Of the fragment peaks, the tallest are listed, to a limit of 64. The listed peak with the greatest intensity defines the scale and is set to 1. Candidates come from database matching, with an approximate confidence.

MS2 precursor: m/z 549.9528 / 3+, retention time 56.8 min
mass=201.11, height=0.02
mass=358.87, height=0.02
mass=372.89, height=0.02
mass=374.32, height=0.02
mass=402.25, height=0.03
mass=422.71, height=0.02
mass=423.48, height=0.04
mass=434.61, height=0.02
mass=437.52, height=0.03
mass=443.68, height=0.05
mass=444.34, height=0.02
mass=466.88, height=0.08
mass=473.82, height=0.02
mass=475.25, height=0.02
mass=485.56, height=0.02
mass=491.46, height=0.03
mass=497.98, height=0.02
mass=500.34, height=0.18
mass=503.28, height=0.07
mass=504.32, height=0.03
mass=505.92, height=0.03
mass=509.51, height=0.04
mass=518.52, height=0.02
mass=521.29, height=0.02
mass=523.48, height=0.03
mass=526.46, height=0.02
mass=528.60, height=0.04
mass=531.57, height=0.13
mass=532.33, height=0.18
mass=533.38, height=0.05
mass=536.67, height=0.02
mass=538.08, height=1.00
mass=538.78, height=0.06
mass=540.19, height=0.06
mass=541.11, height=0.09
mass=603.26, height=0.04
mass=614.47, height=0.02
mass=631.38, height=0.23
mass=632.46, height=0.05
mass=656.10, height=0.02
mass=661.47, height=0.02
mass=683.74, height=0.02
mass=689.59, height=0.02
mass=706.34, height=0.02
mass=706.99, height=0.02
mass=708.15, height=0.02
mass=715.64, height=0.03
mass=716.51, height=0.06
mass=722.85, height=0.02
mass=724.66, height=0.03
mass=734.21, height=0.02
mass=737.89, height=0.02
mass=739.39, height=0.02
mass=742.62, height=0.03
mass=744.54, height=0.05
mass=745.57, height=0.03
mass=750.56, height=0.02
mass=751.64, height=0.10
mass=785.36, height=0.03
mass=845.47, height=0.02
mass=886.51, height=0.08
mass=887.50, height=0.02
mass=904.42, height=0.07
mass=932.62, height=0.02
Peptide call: LSGSEELSTLQENIK (prob. 0.99)
Formula: C69H118N18O28; Calculated monoisotopic mass: 1646.8363 Da; Precursor error: +0.2 ppm; From protein: Chromosome partition protein Smc (smc, A0AB74R098); Protein's organism: Clostridioides difficile; Measured neutral mass: 1646.837 Da; Order not shown by the fragments: L1-E6, N13-I14
Ions assigned: 374.32 (y3); 402.25 (b8++); 466.88 (y8++); 500.34 (b10-H2O++); 503.28 (y4); 504.32 (y4 iso1); 523.48 (y9++); 603.26 (b6); 631.38 (y5); 632.46 (y5 iso1); 716.51 (b7); 744.54 (y6); 745.57 (y6 iso1); 751.64 (b14++); 785.36 (b8-H2O); 845.47 (y7); 904.42 (b9)

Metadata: The sample derives from Clostridioides difficile 050-P50-2011. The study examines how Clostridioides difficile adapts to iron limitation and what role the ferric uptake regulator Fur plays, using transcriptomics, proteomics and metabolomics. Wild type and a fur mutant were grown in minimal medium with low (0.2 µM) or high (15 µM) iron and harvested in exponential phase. The sample: material: cells (cytoplasmic proteome); genotype: wild type; treatment: low iron; dose: 0.2 µM iron; time: exponential growth phase; medium: Clostridium difficile minimal medium (CDMM). Enzymatic digestion was performed using trypsin. Fragmentation: CID; instrument: LTQ Orbitrap Elite. Fragment masses are of low resolution, good to about 0.5 m/z.